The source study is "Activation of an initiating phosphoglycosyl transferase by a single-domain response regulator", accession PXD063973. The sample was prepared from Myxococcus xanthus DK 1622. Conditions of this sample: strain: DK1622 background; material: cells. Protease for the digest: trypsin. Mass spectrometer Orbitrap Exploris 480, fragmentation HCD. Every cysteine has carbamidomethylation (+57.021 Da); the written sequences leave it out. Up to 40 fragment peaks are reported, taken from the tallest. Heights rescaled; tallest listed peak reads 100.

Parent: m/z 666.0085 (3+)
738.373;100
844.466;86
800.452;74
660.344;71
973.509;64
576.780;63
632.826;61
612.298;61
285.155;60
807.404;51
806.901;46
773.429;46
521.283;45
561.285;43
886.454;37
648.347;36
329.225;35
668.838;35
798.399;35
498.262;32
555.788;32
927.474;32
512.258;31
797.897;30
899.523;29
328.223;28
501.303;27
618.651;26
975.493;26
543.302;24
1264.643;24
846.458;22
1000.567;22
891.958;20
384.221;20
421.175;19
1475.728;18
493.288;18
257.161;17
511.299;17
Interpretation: AAAAVHPNPGHEALVAWER, probability 99%
Modifications: none; Molecular formula: C89H134N28O25; Theoretical neutral mass: 1995.0075 Da; Bonds covered: 11 of 18; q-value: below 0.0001; Protein: NAD-dependent protein deacylase (cobB, Q1D737); Position in protein: 67-85; Taxon: Myxococcus xanthus; Neutral mass: 1995.004 Da; Order not shown by the fragments: P7-N8, P9-G10, V15-R19
Ions assigned:
- a_4+, 257.161
- b_4+, 285.155
- b_5+, 384.221
- a_6+, 493.288
- b_11++, 512.258
- b_6+, 521.283
- y_9++, 555.788
- b_12++, 576.780
- b_13++, 612.298
- y_17+++, 618.651
- y_11++, 632.826
- y_5+, 660.344
- b_14++, 668.838
- y_13++, 738.373
- y_6+, 773.429
- y_14-H2O++, 797.897
- y_14-H2O++ 13C, 798.399
- y_14++, 806.901
- y_14++ 13C, 807.404
- y_7+, 844.466
- b_10+, 886.454
- y_16++, 891.958
- y_17++, 927.474
- y_8+, 973.509
- y_11+, 1264.643
- y_13+, 1475.728